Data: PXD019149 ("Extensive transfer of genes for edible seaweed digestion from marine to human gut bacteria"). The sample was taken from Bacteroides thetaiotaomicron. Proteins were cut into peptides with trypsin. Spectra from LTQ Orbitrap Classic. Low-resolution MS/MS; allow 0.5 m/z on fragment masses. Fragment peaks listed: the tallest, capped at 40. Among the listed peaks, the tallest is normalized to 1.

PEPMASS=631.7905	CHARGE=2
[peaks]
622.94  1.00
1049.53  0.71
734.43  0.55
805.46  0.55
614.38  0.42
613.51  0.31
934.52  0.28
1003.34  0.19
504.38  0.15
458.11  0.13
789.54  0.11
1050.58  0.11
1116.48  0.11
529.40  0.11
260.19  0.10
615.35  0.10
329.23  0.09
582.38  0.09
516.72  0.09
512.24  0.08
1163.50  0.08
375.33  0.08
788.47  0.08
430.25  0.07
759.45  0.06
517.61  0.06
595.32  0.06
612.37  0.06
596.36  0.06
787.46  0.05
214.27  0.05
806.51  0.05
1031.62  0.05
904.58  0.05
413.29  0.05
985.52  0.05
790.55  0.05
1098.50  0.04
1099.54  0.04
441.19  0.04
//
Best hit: VNDEATEEDLK, probability 99%
Modifications: none | Chemical formula: C51H83N13O24 | Theoretical neutral mass: 1261.5674 Da | Error: -0.7 ppm | Intensity explained: 78% | Cleavages seen: 9 of 10 | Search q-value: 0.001 | Order not fixed by the main ion series: T6-E7
Explained peaks: 260.19 (y2); 375.33 (y3); 504.38 (y4); 734.43 (y6); 805.46 (y7); 934.52 (y8); 1049.53 (y9); 1163.50 (y10); 582.38 (y10²⁺); 214.27 (b2); 329.23 (b3); 458.11 (b4); 529.40 (b5); 759.45 (b7); 1003.34 (b9); 1116.48 (b10); 787.46 (y7-H2O); 788.47 (y7-NH3); 1031.62 (y9-H2O); 441.19 (b4-NH3); 512.24 (b5-NH3); 612.37 (b6-H2O); 985.52 (b9-H2O); 1098.50 (b10-H2O); 430.25 (a4); 622.94 (parent-H2O²⁺); 806.51 (y7 isotope); 1050.58 (y9 isotope)